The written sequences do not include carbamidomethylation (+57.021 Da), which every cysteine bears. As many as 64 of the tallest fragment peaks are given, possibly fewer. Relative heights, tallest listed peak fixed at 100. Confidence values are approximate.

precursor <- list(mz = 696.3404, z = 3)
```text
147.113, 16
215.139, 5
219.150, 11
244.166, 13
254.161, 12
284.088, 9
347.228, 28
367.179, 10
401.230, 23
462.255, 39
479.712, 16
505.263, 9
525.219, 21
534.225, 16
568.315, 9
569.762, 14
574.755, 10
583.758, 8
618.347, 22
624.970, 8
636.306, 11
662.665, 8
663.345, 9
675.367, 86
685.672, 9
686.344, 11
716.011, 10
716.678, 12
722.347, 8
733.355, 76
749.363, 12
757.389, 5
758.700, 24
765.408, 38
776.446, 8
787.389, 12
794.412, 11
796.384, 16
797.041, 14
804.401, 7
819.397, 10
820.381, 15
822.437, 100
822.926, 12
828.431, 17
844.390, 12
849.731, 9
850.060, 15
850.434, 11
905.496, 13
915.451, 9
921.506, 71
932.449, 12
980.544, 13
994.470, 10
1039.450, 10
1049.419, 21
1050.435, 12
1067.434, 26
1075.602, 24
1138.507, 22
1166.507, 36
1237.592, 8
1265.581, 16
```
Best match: VGYRCPSCSVVFGGVN(deam)SIK, 0.99
Mass error: +0.9 ppm
Matched intensity: 54%
Bond coverage: 11 of 18
Source protein: Zinc finger protein 687 (ZNF687, Q8N1G0)
Order not fixed by the main ion series: G2-P6, C8-S9, G14-V15, S17-I18
Fragment ions: 147.113 (y1); 347.228 (y3); 367.179 (b6^2); 462.255 (y4); 525.219 (b9-H2O^2); 534.225 (b9^2); 574.755 (b10-H2O^2); 583.758 (b10^2); 618.347 (y6); 675.367 (y7); 733.355 (b6); 820.381 (b7); 822.437 (y8); 921.506 (y9); 994.470 (y18^2); 1039.450 (a9); 1049.419 (b9-H2O); 1067.434 (b9); 1166.507 (b10); 1237.592 (a11); 1265.581 (b11)

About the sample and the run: This sample is of Homo sapiens origin. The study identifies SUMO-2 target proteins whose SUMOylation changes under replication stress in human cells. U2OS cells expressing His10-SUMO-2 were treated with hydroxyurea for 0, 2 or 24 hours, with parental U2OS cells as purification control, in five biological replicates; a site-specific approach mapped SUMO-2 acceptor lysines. Sample conditions: strain: U2OS; treatment: hydroxyurea; time: 2 h; extract: His10-SUMO-2 conjugate purification (denaturing). Proteins were subjected to digestion with trypsin. Fragmentation used: HCD.